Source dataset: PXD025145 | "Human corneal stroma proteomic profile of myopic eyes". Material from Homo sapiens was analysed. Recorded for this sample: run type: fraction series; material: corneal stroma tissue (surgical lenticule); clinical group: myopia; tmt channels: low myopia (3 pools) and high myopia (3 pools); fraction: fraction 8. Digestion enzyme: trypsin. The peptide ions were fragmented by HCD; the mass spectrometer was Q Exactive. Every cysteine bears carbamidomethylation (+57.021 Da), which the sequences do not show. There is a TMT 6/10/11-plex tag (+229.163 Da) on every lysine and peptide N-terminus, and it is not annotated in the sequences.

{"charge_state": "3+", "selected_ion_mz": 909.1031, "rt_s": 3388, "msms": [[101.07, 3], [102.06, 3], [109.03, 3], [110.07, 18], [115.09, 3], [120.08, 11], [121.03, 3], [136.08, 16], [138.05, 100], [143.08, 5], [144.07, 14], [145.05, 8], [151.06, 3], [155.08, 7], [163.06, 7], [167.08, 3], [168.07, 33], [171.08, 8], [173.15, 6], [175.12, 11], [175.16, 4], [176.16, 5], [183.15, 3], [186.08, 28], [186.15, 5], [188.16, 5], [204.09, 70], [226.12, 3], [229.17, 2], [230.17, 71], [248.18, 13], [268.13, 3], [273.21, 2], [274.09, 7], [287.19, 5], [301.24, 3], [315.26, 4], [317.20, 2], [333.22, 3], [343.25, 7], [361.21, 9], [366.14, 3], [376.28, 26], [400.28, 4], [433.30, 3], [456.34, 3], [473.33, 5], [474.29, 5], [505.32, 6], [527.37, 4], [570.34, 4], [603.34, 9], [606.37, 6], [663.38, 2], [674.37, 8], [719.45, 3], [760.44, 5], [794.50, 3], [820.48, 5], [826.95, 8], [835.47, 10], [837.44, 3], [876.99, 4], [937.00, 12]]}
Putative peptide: MLEAYN(HexNAc2Hex4)LTEK picked at isotope +1
Match confidence: strong, 90%
Runners-up: none
Modifications: an N-glycan of composition HexNAc2Hex4 on N6; Elemental formula: C109[13C]8H192N16[15N]2O52S; Theoretical neutral mass: 2723.2863 Da; Matched intensity: 66%; Backbone bonds with an ion: 9 of 9; Protein: Collagen alpha-1(XII) chain (COL12A1, Q99715); Measured neutral mass: 2724.287 Da (M+1 peak); Residues whose order the peaks leave open: none
Peaks accounted for:
102.06: immonium E
136.08: immonium Y
138.05: HexNAc fragment
144.07: HexNAc fragment
168.07: HexNAc-2H2O
186.08: HexNAc-H2O
204.09: HexNAc
230.17: cleaved tag
333.22: a1
361.21: b1
366.14: HexHexNAc
376.28: y1
474.29: b2
505.32: y2
603.34: b3
606.37: y3
674.37: b4
719.45: y4
835.47: Y0 2+
837.44: b5
937.00: Y1 2+